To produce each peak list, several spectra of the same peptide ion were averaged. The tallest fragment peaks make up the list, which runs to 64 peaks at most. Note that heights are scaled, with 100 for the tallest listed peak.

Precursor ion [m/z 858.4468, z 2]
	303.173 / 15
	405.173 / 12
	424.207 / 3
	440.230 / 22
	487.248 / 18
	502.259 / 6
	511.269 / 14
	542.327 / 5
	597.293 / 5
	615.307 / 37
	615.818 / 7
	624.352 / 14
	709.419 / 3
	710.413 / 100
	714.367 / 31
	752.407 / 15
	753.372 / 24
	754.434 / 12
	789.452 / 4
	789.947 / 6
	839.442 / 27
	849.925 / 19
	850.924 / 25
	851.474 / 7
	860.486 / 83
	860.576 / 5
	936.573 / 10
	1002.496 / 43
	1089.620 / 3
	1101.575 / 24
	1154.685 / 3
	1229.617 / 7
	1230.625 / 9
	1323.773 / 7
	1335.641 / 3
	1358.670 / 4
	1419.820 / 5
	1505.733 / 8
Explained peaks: 303.173 = y2+; 440.230 = y3+; 511.269 = y4+; 624.352 = y5+; 752.407 = y6+; 839.442 = y7+; 1002.496 = y8+; 1101.575 = y9+; 1229.617 = y10+; 1358.670 = y11+; 1505.733 = y12+; 753.372 = y12++; 487.248 = b4+; 615.307 = b5+; 714.367 = b6+; 597.293 = b5-H2O+; 849.925 = p-NH3++; 405.173 = FEQ internal; 1230.625 = y10+ iso1
Ranking:
1. PIFEQVYSQLAHQR (confidence 99%)
Mods: none | Chemical formula: C78H118N22O22 | Calculated mass: 1714.8791 Da | Explained intensity: 54% | Bonds covered: 11 of 13 | Order not shown by the fragments: P1-I2, Q13-R14

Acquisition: The sample analysed here came from Zea mays. The data were collected using CID fragmentation.